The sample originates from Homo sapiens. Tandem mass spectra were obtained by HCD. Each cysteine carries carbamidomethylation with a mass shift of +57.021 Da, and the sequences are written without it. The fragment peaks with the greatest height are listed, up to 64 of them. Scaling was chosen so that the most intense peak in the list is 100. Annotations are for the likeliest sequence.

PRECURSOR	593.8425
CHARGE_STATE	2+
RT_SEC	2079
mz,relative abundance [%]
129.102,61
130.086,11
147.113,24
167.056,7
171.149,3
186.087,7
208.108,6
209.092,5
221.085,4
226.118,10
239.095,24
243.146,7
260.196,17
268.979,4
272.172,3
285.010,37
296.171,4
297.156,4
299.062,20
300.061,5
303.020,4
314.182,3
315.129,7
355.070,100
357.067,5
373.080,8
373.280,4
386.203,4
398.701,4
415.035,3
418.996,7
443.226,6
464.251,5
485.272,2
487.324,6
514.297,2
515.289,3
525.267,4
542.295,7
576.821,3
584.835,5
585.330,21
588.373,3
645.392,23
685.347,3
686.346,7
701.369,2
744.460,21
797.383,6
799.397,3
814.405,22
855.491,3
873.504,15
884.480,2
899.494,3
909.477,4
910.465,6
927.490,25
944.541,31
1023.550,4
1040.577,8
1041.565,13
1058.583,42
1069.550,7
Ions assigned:
mz,ion
129.102,y1-H2O
130.086,y1-NH3
147.113,y1
186.087,internal-NA
226.118,b2-NH3
243.146,b2
260.196,y2
296.171,b3-H2O
297.156,b3-NH3
314.182,b3
315.129,internal-NAE
373.280,y3
386.203,internal-GTNL
398.701,b8-H2O(2+)
443.226,b4
464.251,b9(2+)
487.324,y4
514.297,a5
525.267,b5-NH3
542.295,b5
584.835,parent-H2O(2+)
585.330,parent-NH3(2+)
588.373,y5
645.392,y6
744.460,y7
797.383,b8-NH3
814.405,b8
855.491,y8-H2O
873.504,y8
899.494,a9
909.477,b9-H2O
910.465,b9-NH3
927.490,b9
944.541,y9
1023.550,b10-NH3
1040.577,b10
1041.565,y10-NH3
1058.583,y10
Candidate: KNAEVGTNLIK - 0.99
Precursor error: -1.1 ppm; Explained intensity: 62%; Bonds covered: 10 of 10; Measured neutral mass: 1185.670 Da; Order taken from the database: none